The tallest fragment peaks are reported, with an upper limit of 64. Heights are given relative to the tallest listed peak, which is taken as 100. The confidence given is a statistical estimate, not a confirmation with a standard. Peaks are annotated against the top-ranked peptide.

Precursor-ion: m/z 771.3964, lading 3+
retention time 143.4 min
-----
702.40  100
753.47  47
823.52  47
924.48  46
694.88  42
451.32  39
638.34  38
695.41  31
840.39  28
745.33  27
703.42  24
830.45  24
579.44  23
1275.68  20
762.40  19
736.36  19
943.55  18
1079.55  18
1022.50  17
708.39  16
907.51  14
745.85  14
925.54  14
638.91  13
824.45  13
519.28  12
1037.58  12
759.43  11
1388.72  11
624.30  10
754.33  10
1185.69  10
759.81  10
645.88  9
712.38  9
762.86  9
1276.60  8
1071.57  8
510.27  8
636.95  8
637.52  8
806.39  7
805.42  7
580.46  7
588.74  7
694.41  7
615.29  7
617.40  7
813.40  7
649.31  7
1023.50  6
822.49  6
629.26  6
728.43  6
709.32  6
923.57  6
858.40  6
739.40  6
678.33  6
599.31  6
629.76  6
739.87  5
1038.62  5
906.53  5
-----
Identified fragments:
  451.32 y(1) +K[TMTpro]
  579.44 y(2) +Q
  708.39 y(3) +E
  823.52 y(4) +D
  924.48 y(5) +T
  1037.58 y(6) +L
  519.28 y(6)^2
  617.40 y(8)^2 +PV
  645.88 y(9)^2 +G
  649.31 b(4)
  907.51 b(6) +EE
  1022.50 b(7) +D
  1079.55 b(8) +G
  588.74 b(9)^2 +P
  1275.68 b(10) +V
  638.34 b(10)^2
  1388.72 b(11) +L
  694.88 b(11)^2
  745.33 b(12)^2 +T
  805.42 y(4)-18
  806.39 y(4)-17
  906.53 y(5)-18
  636.95 y(9)-18^2
  736.36 b(12)-18^2
  580.46 y(2) M+1
  709.32 y(3) M+1
  824.45 y(4) M+1
  1023.50 b(7) M+1
  1038.62 y(6) M+1
  1276.60 b(10) M+1
ID: [TMTpro]-SAGEEEDGPVLTDEQK[TMTpro]
Certainty: 99%
Calculated monoisotopic mass: 2311.1676 Da | Precursor error: -0.1 ppm | Intensity explained: 50% | Organism: Homo sapiens

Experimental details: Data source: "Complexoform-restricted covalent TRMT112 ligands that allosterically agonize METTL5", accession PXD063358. The biological material was derived from Homo sapiens. Recorded for this sample: strain: Ramos; material: cells; extract: streptavidin enrichment of probe-labelled proteins (protein-directed ABPP); method: TMT multiplex, MS3, Orbitrap; multiplexed conditions: DMSO or competitors FWG-1A, FWG-1B, FWG-2A, FWG-2B (50 µM, 3 h) followed by alkyne probes FWG-3A, FWG-3B, FWG-4A, FWG-4B (10 µM, 1 h); fraction: 02. The digest was prepared with trypsin. The peptide ions were fragmented by CID. Fragment tolerance: 0.5 m/z.